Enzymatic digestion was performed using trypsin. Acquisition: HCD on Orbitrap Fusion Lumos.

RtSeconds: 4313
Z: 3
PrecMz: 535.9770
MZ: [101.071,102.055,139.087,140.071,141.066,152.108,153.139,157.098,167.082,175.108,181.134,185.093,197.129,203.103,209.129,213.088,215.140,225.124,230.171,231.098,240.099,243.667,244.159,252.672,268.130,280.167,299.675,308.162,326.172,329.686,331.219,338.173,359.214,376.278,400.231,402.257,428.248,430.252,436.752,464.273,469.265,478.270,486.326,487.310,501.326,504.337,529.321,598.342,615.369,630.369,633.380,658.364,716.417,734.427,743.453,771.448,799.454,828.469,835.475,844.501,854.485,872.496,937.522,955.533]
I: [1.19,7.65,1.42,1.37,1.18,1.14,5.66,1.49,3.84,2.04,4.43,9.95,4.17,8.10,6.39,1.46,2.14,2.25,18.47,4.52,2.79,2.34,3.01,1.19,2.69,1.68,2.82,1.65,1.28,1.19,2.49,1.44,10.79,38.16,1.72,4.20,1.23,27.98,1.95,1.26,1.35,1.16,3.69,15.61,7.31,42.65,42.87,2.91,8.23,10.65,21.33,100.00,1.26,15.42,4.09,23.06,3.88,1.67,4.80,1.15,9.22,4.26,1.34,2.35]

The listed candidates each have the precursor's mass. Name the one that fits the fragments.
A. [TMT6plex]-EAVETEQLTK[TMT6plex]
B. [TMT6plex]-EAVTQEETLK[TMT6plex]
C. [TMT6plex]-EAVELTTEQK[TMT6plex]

C, i.e. [TMT6plex]-EAVELTTEQK[TMT6plex]. Match counts for b and y ions: 5 for A, 5 for B and 12 for C.

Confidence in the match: 99%
Interpreted peaks: [(101.071, "imm Q"), (102.055, "imm E"), (175.108, "TT-CO internal"), (185.093, "TT-H2O internal"), (197.129, "LT-H2O internal"), (203.103, "TT internal"), (213.088, "TE-H2O internal"), (215.140, "LT internal"), (230.171, "intact tag"), (231.098, "TE internal"), (244.159, "y2-NH3++"), (252.672, "y2++"), (331.219, "a1+"), (359.214, "b1+"), (376.278, "y1+"), (402.257, "a2+"), (430.252, "b2+"), (486.326, "y2-H2O+"), (487.310, "y2-NH3+"), (501.326, "a3+"), (504.337, "y2+"), (529.321, "b3+"), (615.369, "y3-H2O+"), (630.369, "a4+"), (633.380, "y3+"), (658.364, "b4+"), (716.417, "y4-H2O+"), (734.427, "y4+"), (743.453, "a5+"), (771.448, "b5+"), (835.475, "y5+"), (844.501, "a6+"), (854.485, "b6-H2O+"), (872.496, "b6+"), (955.533, "b7-H2O+")]